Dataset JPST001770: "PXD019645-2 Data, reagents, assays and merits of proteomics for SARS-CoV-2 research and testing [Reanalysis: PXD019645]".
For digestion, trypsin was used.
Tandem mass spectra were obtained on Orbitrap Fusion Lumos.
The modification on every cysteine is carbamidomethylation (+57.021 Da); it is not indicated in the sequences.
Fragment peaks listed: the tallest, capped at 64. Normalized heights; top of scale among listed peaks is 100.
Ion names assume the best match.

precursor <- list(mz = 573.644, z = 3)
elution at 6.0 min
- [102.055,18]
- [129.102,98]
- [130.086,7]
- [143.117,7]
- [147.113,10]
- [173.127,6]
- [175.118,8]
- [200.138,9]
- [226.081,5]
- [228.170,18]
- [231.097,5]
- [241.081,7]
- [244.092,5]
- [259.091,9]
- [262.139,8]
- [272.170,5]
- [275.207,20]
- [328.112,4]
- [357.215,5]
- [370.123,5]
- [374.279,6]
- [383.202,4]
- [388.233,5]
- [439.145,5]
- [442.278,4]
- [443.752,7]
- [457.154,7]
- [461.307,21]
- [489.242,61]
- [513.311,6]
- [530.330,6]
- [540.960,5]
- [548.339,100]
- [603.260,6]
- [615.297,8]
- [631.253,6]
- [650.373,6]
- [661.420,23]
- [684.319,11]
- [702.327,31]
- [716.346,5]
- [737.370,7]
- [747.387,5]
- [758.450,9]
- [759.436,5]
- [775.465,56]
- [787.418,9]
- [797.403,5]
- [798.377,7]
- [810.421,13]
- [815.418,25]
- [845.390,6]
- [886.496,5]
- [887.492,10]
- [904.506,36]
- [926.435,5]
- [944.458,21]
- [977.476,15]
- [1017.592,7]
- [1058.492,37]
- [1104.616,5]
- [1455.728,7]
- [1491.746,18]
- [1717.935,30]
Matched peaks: y1 (147.113), y2 (275.207), y3 (374.279), y4 (461.307), y5 (548.339), y6 (661.420), y7 (775.465), y7++ (388.233), y8 (904.506), y9 (1017.592), y10 (1104.616), y13 (1491.746), y14++ (810.421), b2 (228.170), b3 (357.215), b5 (615.297), b6 (702.327), b7 (815.418), b8 (944.458), b9 (1058.492), y1-H2O (129.102), y1-NH3 (130.086), y5-H2O (530.330), y7-NH3 (758.450), y8-H2O (886.496), y8-NH3 (887.492), y8-H2O++ (443.752), y13-H2O++ (737.370), b6-H2O (684.319), b7-H2O (797.403), b7-NH3 (798.377), b8-H2O (926.435), a7 (787.418), int. EN-H2O (226.081), int. EE-CO (231.097), int. EE-H2O (241.081), int. EN (244.092), int. EE (259.091), immonium E (102.055)
Peptide: VKEEESLENISSVKK (confidence 0.99)
Modifications: none; Calculated monoisotopic mass: 1717.9098 Da; Backbone bonds with an ion: 13 of 14; Order not fixed by the main ion series: none